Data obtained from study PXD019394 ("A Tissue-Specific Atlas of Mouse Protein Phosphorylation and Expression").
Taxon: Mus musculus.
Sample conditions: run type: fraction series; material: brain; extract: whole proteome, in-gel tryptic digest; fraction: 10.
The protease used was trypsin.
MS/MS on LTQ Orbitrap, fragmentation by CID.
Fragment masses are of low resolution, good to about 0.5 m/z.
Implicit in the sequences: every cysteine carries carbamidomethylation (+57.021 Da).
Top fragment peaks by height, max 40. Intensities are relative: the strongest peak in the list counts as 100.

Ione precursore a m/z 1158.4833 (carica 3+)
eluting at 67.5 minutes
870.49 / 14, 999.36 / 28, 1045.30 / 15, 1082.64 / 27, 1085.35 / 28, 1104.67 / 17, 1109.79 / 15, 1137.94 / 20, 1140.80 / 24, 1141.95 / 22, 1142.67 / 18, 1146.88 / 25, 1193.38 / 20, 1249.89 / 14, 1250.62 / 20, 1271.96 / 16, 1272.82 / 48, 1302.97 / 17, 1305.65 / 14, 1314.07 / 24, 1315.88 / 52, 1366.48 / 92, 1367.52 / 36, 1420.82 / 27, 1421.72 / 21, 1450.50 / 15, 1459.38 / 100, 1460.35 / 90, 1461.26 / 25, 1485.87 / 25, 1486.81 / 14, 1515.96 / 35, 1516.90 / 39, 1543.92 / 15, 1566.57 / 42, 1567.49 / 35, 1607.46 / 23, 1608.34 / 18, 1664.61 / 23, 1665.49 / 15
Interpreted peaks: 999.36 y17²⁺ | 1085.35 y19²⁺ | 1193.38 b21²⁺ | 1249.89 b22²⁺ | 1271.96 y22²⁺ | 1305.65 b11 | 1315.88 y23²⁺ | 1366.48 y24²⁺ | 1420.82 b25²⁺ | 1459.38 y25²⁺ | 1515.96 y26²⁺ | 1566.57 y27²⁺ | 1607.46 b28²⁺ | 1664.61 b29²⁺
Best hit: DNLTLWTSDMQGDGEEQNKEALQDVEDENQ, carrying a sodium ion in place of a proton (+21.982 Da) at an undetermined site - weak
Neutral mass: 3472.428 Da